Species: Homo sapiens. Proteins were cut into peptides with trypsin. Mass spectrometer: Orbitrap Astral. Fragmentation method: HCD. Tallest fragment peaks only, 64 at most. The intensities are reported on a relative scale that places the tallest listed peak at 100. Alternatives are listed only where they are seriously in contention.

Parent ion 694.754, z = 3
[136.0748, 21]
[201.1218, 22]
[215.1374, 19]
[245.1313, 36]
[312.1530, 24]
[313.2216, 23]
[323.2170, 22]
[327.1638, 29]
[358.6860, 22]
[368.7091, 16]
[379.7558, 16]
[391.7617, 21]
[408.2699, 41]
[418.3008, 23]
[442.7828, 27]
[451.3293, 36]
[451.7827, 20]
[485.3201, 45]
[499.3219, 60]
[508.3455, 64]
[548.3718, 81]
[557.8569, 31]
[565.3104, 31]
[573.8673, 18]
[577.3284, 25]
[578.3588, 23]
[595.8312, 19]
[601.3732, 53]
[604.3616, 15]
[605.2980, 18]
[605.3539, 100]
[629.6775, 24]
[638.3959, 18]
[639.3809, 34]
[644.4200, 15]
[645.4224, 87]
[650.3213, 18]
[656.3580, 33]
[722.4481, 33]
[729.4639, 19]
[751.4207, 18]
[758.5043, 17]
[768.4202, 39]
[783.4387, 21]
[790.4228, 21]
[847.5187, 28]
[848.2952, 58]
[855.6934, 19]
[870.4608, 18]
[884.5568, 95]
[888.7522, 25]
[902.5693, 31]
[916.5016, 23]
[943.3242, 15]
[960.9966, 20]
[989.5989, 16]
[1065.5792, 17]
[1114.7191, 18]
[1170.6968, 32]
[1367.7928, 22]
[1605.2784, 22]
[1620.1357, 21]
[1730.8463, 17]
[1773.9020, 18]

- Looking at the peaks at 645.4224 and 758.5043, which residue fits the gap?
  The spacing comes out at 113.0819. That corresponds to leucine or isoleucine (L/I), residue mass 113.0841.

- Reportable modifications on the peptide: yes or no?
  Yes, a TMTpro tag on the N-terminus and a TMTpro tag on K14.

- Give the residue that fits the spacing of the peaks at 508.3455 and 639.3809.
  Observed difference: 131.0354. Matching residue: methionine (M). Residue mass: 131.0405.

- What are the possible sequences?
  [TMTpro]-IQVLGSLVSLEMGK[TMTpro]
Estimated confidence: 0.99
Runners-up: n/a

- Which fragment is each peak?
  - 508.3455: y2
- 639.3809: y3
- 768.4202: y4
- 418.3008: b1
- 645.4224: b3
- 758.5043: b4
- 902.5693: b6
- 1114.7191: b8
- 884.5568: b6-H2O

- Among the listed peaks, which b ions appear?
  b1, b3, b4, b6 and b8.